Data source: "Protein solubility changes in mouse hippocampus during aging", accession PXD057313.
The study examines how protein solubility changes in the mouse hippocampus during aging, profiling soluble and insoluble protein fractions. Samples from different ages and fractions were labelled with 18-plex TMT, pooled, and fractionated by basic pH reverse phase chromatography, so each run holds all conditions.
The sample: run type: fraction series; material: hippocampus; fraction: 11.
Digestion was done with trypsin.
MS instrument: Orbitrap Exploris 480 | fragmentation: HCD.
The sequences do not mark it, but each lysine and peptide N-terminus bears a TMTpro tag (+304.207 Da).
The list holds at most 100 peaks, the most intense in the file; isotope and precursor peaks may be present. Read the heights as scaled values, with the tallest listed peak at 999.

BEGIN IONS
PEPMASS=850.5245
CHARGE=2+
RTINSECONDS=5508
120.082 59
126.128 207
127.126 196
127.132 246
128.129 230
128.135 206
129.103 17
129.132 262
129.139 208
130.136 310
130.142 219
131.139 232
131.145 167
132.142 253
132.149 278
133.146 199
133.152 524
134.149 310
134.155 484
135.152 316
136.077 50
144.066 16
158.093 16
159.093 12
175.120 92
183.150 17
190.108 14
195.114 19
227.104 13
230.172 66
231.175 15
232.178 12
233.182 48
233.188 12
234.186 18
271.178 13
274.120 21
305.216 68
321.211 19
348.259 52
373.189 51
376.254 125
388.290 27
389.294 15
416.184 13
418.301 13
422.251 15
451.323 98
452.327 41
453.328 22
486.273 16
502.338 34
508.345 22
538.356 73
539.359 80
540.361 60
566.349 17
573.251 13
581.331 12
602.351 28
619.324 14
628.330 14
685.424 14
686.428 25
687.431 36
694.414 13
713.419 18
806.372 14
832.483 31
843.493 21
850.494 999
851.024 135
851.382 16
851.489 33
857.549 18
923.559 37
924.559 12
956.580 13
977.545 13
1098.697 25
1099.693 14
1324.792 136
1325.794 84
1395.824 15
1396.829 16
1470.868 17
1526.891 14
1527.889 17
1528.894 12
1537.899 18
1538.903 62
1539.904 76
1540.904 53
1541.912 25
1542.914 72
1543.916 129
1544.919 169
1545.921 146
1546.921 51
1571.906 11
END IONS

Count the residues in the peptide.
The peptide is 12 residues long.

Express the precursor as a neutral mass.
(m/z − 1.00728) × 2 = 1699.034 Da.

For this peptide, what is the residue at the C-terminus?
R, that is, arginine.

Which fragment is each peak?
126.128	reporter ion
127.126	reporter ion
127.132	reporter ion
128.129	reporter ion
128.135	reporter ion
129.132	reporter ion
129.139	reporter ion
130.136	reporter ion
130.142	reporter ion
131.139	reporter ion
131.145	reporter ion
132.142	reporter ion
132.149	reporter ion
133.146	reporter ion
133.152	reporter ion
134.149	reporter ion
134.155	reporter ion
135.152	reporter ion
158.093	y1-17
175.120	y1
271.178	y2-17
305.216	tag ion
348.259	a1
376.254	b1
502.338	y4
581.331	internal-PELQL
602.351	b3
694.414	internal-PELQLL
843.493	b5
857.549	y7
956.580	b6
1098.697	y9
1099.693	y9 M+1
1324.792	y11
1325.794	y11 M+1
1395.824	b10-17
1396.829	b10-17 M+1

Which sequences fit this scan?
APELQLLETLLR
Probability correct: 99%